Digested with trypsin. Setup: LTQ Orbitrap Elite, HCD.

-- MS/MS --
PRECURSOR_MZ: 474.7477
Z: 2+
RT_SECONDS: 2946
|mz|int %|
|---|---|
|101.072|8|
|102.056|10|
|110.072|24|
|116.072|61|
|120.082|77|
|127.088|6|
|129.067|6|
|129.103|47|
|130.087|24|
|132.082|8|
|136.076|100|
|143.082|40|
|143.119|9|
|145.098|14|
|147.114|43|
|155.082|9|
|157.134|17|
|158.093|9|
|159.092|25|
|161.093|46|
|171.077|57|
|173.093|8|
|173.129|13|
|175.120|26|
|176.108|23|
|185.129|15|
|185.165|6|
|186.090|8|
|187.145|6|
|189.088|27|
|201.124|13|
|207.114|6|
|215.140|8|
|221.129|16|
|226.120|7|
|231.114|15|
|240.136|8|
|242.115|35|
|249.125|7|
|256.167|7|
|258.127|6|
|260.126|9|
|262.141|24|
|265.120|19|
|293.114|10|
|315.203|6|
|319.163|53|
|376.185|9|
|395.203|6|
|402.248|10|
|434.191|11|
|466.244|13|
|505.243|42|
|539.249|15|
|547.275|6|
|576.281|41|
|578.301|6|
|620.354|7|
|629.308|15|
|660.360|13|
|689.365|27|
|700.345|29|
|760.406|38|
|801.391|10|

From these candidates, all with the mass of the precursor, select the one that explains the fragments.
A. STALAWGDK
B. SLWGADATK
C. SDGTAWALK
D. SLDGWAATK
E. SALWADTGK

A, which is STALAWGDK.

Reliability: 99%
Peak labels:
147.114 y1
262.141 y2
319.163 y3
505.243 y4
576.281 y5
689.365 y6
760.406 y7
189.088 b2
260.126 b3
129.103 y1-H2O
130.087 y1-NH3
171.077 b2-H2O
242.115 b3-H2O
161.093 a2
256.167 internal ALA
159.092 imm W
Probable second peptide in the scan: FTAYAGYR/2 at m/z 474.73, with y1 175.120, b2 249.125, y3 395.203, y4 466.244, y5 629.308, y6 700.345, y7 801.391